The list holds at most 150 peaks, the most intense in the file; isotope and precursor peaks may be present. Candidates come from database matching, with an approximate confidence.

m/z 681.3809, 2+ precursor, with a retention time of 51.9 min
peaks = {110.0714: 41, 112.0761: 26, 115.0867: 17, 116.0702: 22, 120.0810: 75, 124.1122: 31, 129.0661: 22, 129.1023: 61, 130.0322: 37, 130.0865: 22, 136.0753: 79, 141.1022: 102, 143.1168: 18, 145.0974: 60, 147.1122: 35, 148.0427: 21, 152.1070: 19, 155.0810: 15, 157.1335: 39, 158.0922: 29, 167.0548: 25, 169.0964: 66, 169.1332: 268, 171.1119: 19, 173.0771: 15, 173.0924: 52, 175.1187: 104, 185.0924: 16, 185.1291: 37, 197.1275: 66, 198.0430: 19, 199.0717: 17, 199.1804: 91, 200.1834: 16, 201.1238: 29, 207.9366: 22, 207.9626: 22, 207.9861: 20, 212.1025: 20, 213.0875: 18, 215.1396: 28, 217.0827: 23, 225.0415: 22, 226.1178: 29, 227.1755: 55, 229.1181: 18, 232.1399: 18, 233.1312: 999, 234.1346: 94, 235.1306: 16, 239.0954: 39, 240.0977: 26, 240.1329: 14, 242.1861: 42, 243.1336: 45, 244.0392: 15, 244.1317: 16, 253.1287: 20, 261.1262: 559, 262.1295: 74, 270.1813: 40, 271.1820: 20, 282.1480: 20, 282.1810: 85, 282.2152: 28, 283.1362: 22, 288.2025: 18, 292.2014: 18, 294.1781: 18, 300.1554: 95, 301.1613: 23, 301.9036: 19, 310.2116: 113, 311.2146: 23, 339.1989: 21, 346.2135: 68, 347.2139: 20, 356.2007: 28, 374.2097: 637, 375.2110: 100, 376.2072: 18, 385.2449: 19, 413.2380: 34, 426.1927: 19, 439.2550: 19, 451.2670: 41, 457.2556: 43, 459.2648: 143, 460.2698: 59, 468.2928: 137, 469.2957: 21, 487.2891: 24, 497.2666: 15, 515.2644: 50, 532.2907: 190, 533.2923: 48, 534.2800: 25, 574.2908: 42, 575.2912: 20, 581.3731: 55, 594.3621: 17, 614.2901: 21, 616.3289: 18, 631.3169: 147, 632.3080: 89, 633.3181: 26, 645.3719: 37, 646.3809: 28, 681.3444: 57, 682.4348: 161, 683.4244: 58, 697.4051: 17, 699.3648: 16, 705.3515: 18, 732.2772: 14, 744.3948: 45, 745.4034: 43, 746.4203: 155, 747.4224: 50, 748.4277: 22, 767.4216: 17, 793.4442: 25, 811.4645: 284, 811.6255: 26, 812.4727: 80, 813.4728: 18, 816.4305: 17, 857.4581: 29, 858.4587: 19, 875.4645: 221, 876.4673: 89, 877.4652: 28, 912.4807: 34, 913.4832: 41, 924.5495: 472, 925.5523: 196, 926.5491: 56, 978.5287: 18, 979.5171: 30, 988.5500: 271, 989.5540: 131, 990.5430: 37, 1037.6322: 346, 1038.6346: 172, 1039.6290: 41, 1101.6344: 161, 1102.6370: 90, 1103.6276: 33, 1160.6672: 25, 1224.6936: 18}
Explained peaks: 158.0922 -> y1-NH3; 175.1187 -> y1; 197.1275 -> b2-CH4SO; 199.1804 -> internal II-CO; 200.1834 -> internal II-CO M+1; 215.1396 -> internal TL; 227.1755 -> internal II; 233.1312 -> a2; 234.1346 -> a2 M+1; 243.1336 -> internal IE; 261.1262 -> b2; 262.1295 -> b2 M+1; 288.2025 -> y2; 310.2116 -> b3-CH4SO; 311.2146 -> b3-CH4SO M+1; 346.2135 -> a3; 347.2139 -> a3 M+1; 356.2007 -> b3-H2O; 374.2097 -> b3; 375.2110 -> b3 M+1; 468.2928 -> y4-CH4SO; 469.2957 -> y4-CH4SO M+1; 487.2891 -> b4; 515.2644 -> y4-NH3; 532.2907 -> y4; 533.2923 -> y4 M+1; 581.3731 -> y5-CH4SO; 645.3719 -> y5; 646.3809 -> y5 M+1; 746.4203 -> y6; 747.4224 -> y6 M+1; 748.4277 -> y6 M+2; 811.4645 -> y7-CH4SO; 812.4727 -> y7-CH4SO M+1; 813.4728 -> y7-CH4SO M+2; 857.4581 -> y7-H2O; 858.4587 -> y7-H2O M+1; 875.4645 -> y7; 876.4673 -> y7 M+1; 877.4652 -> y7 M+2; 924.5495 -> y8-CH4SO; 925.5523 -> y8-CH4SO M+1; 926.5491 -> y8-CH4SO M+2; 988.5500 -> y8; 989.5540 -> y8 M+1; 1037.6322 -> y9-CH4SO; 1038.6346 -> y9-CH4SO M+1; 1039.6290 -> y9-CH4SO M+2; 1101.6344 -> y9; 1102.6370 -> y9 M+1
Match: M[Oxidation]IIIETLPM[Oxidation]LR (prob. 99%)
Mods: oxidation on M1 and oxidation on M9
Formula: C60H108N14O17S2
Theoretical neutral mass: 1360.7458 Da
Precursor error: +1.0 ppm
Backbone bonds with an ion: 8 of 10
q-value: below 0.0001
Observed mass: 1360.747 Da

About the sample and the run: The proteins were cleaved with trypsin. MS/MS on Q Exactive, fragmentation by HCD.